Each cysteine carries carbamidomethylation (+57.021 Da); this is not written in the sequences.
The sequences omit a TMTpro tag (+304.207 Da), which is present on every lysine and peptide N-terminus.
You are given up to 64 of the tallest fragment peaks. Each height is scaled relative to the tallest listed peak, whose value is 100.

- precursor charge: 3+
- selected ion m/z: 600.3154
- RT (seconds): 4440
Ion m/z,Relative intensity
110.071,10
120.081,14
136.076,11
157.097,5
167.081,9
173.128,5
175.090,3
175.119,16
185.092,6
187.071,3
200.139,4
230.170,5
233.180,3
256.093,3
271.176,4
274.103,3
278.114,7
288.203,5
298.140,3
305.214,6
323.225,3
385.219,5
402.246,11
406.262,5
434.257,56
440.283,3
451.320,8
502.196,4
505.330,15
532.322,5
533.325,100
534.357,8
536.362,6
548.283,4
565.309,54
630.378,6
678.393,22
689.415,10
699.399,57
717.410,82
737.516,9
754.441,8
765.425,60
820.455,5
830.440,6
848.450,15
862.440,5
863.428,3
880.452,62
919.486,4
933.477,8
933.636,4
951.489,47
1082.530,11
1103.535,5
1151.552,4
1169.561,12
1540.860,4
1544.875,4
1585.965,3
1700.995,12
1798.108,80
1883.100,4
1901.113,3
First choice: EVPSMADSLYNIR
Posterior probability: 0.99
Not ruled out: -
Mods: only the fixed ones
Calculated monoisotopic mass: 1797.9256 Da
Precursor mass error: -0.7 ppm
Explained intensity: 78%
Backbone bonds with an ion: 12 of 12
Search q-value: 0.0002
Protein: Calmodulin-regulated spectrin-associated protein 1 (Camsap1, D3Z8E6)
Position in protein: 294-306
Residues the ladder does not order: none
Fragment matches: 533.325 -> b2, 717.410 -> b4, 880.452 -> y7, 765.425 -> y6, 699.399 -> b4-H2O, 434.257 -> b1, 565.309 -> y4, 951.489 -> y8, 678.393 -> y5, 175.119 -> y1, 505.330 -> a2, 848.450 -> b5, 1169.561 -> y10, 1082.530 -> y9, 136.076 -> imm(Y), 402.246 -> y3, 689.415 -> a4, 167.081 -> internal-PS-H2O, 933.477 -> y8-H2O, 278.114 -> internal-YN, 185.092 -> internal-PS, 305.214 -> intact tag, 830.440 -> b5-H2O, 630.378 -> b3, 862.440 -> y7-H2O, 385.219 -> y3-NH3, 1103.535 -> b8-H2O, 406.262 -> a1, 820.455 -> a5, 288.203 -> y2, 157.097 -> internal-PS-CO, 919.486 -> b6, 502.196 -> internal-PSMAD, 271.176 -> y2-NH3, 548.283 -> y4-NH3, 1151.552 -> y10-H2O, 274.103 -> internal-ADS, 256.093 -> internal-ADS-H2O, 863.428 -> y7-NH3, 187.071 -> internal-AD

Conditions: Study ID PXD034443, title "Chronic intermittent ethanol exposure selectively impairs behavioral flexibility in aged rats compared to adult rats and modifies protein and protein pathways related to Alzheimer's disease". The specimen is from Rattus norvegicus. The protein sample was treated with trypsin for digestion. Measurements were performed with Q Exactive HF as the instrument.